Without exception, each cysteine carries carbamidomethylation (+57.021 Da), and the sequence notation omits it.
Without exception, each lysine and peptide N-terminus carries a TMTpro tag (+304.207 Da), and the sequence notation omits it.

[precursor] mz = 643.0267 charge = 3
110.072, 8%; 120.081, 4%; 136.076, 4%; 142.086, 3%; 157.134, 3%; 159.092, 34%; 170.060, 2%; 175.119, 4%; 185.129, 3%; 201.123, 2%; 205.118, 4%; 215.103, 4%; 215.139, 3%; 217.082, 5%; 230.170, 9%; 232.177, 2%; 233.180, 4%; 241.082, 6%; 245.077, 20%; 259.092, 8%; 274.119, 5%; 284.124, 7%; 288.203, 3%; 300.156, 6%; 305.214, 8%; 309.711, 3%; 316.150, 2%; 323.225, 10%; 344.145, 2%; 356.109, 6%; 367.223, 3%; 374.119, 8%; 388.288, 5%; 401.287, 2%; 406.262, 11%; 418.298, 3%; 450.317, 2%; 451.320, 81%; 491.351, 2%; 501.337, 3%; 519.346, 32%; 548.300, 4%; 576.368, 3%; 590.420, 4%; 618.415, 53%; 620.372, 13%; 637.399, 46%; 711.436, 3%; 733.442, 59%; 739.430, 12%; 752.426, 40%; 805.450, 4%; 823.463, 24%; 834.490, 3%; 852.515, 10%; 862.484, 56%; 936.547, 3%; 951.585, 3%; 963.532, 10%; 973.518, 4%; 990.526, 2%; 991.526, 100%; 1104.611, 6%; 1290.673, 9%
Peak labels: 451.320 [y1+ +K], 637.399 [y2+ +W], 752.426 [y3+ +D], 823.463 [y4+ +A], 936.547 [y5+ +L], 406.262 [b1+ +T], 519.346 [b2+ +L], 618.415 [b3+ +V], 733.442 [b4+ +D], 862.484 [b5+ +E], 991.526 [b6+ +E], 1104.611 [b7+ +L], 1290.673 [b9+ +AD], 620.372 [y2-NH3+], 805.450 [y4-H2O+], 501.337 [b2-H2O+], 973.518 [b6-H2O+], 491.351 [a2+], 590.420 [a3+], 834.490 [a5+], 963.532 [a6+], 157.134 [int(LA-CO)], 185.129 [int(LA)], 215.103 [int(VD)], 217.082 [int(DE-CO)], 241.082 [int(EE-H2O)], 245.077 [int(DE)], 259.092 [int(EE)], 300.156 [int(LAD)], 344.145 [int(VDE)], 356.109 [int(DEE-H2O)], 374.119 [int(DEE)], 159.092 [imm. W], 305.214 [cleaved tag]
Ranking:
- TLVDEELADWK [99%]
Modified residues: only the fixed ones
Mass error: -0.7 ppm
Intensity explained: 84%
Taxon: Python bivittatus

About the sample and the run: The specimen is from Python bivittatus. Experimental condition: material: heart ventricle tissue; mixed: pooled feeding timepoints (TMT multiplex). enzyme=trypsin. Recorded on Q Exactive HF-X. Peaks come from MaxQuant's processed lists, in which most multiply charged fragments are given as 1+.